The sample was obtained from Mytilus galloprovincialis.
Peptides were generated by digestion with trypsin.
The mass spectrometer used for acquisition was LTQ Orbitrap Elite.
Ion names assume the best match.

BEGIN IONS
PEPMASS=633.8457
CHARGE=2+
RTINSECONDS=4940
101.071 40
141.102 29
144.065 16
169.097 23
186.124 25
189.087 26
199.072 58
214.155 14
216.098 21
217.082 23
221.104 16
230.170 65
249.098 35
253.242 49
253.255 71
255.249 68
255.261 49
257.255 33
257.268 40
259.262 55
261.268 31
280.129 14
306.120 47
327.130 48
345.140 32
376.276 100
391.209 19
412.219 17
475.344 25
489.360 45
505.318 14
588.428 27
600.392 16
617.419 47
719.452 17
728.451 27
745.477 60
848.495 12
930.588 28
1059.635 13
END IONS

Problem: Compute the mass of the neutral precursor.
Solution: 1265.677 Da [(m/z − 1.00728) × 2].

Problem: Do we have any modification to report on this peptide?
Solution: Affirmative: oxidation on M3 and a TMT 6/10/11-plex tag on K9.

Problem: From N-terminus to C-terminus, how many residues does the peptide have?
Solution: The peptide is 9 residues long.

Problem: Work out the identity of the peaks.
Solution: y1 = 376.276, y2 = 475.344, y3 = 588.428, b2 = 217.082, b2-H2O = 199.072, a2 = 189.087, tag ion = 230.170

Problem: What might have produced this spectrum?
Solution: TDM[Oxidation]DTVLVK[TMT6plex]
Confidence: firm, 99%
Next best: none

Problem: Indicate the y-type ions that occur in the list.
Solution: y1, y2 and y3.